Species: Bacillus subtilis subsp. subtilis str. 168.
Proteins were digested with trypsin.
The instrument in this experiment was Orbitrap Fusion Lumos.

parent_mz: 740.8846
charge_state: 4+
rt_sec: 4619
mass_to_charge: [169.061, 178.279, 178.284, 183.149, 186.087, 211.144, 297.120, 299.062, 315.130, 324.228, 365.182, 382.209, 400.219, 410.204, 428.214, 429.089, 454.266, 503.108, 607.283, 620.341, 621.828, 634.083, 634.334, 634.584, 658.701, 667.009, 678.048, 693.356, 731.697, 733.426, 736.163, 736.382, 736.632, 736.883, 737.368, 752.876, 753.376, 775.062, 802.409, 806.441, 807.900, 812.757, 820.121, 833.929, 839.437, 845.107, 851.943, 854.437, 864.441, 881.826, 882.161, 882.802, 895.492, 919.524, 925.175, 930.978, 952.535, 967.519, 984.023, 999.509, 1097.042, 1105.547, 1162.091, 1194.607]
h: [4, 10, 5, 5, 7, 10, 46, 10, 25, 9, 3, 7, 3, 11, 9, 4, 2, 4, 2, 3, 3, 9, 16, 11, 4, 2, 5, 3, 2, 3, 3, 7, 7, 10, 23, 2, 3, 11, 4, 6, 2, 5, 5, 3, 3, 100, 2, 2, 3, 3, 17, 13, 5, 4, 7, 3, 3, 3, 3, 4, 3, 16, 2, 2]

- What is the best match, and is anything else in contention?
  EGQLPLLPDHSAVVFDEGHLLEFAAQK (99%)

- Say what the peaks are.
  m/z 169.061: b2-H2O
m/z 183.149: int LP-CO
m/z 186.087: int GQ
m/z 211.144: int LP
m/z 297.120: b3-H2O
m/z 315.130: b3
m/z 324.228: int LPL
m/z 400.219: y4-NH3
m/z 410.204: b4-H2O
m/z 428.214: b4
m/z 607.283: int PDHSAV
m/z 620.341: b6-H2O
m/z 621.828: y11++
m/z 693.356: y6
m/z 733.426: b7-H2O
m/z 736.382: parent-H2O++++
m/z 736.632: parent-NH3++++
m/z 736.883: parent-NH3++++ M+1
m/z 737.368: y20+++
m/z 752.876: y13++
m/z 753.376: y13++ M+1
m/z 775.062: y21+++
m/z 802.409: y14++
m/z 806.441: y7
m/z 812.757: y22+++
m/z 845.107: y23+++
m/z 851.943: y15++
m/z 882.802: y24+++
m/z 919.524: y8
m/z 930.978: y17++
m/z 999.509: y18++
m/z 1097.042: y20-NH3++
m/z 1105.547: y20++
m/z 1162.091: y21++

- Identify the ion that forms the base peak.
  Ion y23+++ is the peak at m/z 845.107: the last 23 residues (PLLPDHSAVVFDEGHLLEFAAQK), charge 3+.

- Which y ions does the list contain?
  y6, y7, y8, y11, y13, y14, y15, y17, y18, y20, y21, y22, y23 and y24.